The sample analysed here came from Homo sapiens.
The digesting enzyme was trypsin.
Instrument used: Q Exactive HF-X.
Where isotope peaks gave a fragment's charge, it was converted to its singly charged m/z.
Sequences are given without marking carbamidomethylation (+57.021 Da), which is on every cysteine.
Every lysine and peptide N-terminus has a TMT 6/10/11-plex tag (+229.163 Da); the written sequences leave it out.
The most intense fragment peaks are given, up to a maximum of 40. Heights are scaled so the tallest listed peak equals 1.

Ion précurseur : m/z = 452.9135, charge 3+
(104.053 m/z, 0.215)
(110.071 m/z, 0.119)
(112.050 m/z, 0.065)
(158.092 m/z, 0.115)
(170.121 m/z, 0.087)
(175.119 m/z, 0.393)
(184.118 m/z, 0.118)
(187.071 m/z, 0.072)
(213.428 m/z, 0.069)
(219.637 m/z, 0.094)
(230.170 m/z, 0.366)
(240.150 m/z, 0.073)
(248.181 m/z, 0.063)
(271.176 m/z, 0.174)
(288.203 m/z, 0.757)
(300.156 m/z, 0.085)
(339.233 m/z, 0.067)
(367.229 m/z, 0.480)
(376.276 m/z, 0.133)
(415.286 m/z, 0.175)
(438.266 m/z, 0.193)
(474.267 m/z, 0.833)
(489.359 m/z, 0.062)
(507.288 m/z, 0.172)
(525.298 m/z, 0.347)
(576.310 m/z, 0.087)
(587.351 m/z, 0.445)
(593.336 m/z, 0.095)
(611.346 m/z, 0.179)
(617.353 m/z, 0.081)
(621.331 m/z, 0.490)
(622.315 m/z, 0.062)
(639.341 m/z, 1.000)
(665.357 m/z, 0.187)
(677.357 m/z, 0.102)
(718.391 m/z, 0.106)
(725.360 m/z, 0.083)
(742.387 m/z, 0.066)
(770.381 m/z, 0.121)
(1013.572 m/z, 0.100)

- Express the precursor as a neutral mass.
  The expression (m/z − 1.00728) × 3 evaluates to 1355.719 Da.

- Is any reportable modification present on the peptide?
  None.

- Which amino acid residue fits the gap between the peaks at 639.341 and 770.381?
  The gap is 131.040, which matches methionine (M), residue mass 131.040.

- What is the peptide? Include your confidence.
  HASNMLGELR
Confidence in the match: near certain, 99%

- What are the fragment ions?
  175.119 (y_1); 288.203 (y_2); 474.267 (y_4); 587.351 (y_5); 718.391 (y_6); 367.229 (b_1); 184.118 (b_1^2+); 438.266 (b_2); 219.637 (b_2^2+); 525.298 (b_3); 639.341 (b_4); 770.381 (b_5); 158.092 (y_1-NH3); 271.176 (y_2-NH3); 507.288 (b_3-H2O); 621.331 (b_4-H2O); 622.315 (b_4-NH3); 339.233 (a_1); 611.346 (a_4); 742.387 (a_5); 187.071 (internal GE); 300.156 (internal LGE); 104.053 (imm. M); 110.071 (imm. H); 230.170 (intact tag)

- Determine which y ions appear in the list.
  y1, y2, y4, y5 and y6.

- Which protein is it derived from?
  Vacuolar protein sorting-associated protein 35 (VPS35, Q96QK1), residues 45 to 54.